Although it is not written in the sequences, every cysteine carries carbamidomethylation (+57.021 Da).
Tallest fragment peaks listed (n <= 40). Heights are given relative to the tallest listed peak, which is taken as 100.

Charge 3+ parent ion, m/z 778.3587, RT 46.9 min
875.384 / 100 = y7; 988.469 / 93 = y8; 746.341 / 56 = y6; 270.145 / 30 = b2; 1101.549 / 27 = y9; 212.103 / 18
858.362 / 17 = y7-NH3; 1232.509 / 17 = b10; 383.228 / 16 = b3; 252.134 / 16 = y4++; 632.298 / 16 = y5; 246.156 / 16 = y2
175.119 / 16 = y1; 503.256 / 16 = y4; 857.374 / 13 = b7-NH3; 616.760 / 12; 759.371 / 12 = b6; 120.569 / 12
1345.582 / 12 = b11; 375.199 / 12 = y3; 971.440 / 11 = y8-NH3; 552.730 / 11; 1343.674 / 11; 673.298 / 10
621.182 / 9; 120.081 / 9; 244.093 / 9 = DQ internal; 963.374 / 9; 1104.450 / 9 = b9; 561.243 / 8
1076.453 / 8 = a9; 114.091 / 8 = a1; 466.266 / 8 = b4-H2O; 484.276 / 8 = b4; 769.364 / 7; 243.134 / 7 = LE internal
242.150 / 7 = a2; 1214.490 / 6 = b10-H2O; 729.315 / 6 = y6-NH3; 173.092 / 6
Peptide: [Acetyl]-VQLTQM[Oxidation]DDDQLLENEQEAR, probability 80%
Observed mass: 2332.054 Da

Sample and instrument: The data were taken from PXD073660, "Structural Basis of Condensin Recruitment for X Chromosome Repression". This one is from Caenorhabditis elegans. The sample: treatment: BS3 cross-linking; dose: 0.5 mM BS3; extract: in-gel trypsin digest of cross-linked bands. enzyme=trypsin. The mass spectrometer was Orbitrap Ascend.